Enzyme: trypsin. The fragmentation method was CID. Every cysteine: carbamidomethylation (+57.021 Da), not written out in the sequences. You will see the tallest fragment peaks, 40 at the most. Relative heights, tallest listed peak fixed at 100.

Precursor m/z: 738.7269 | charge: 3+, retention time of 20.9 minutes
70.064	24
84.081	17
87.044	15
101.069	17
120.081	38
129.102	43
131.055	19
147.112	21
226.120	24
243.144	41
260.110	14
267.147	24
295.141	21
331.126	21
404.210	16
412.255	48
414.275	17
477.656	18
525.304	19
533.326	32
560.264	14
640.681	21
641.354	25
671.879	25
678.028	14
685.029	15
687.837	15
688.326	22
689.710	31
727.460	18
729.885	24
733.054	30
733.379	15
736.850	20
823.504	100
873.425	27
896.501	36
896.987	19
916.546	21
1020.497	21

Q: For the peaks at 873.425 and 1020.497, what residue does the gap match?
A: Gap of 147.072 observed, consistent with residue mass 147.068 for phenylalanine (F).

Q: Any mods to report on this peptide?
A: None.

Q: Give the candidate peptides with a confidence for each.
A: FFQHEALFENKPLAQGPLK (confidence 99%)

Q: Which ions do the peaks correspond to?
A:
P immonium	70.064
K-NH3 immonium	84.081
Q immonium	101.069
F immonium	120.081
y1-H2O+	129.102
y1+	147.112
internal NK	243.144
a2+	267.147
b2+	295.141
y8++	412.255
y4+	414.275
y5-NH3+	525.304
y10++	533.326
b4+	560.264
y17+++	640.681
b11-NH3++	687.837
y18+++	689.710
precursor-NH3+++	733.054
y8+	823.504
b7+	873.425
y16++	896.501
b8+	1020.497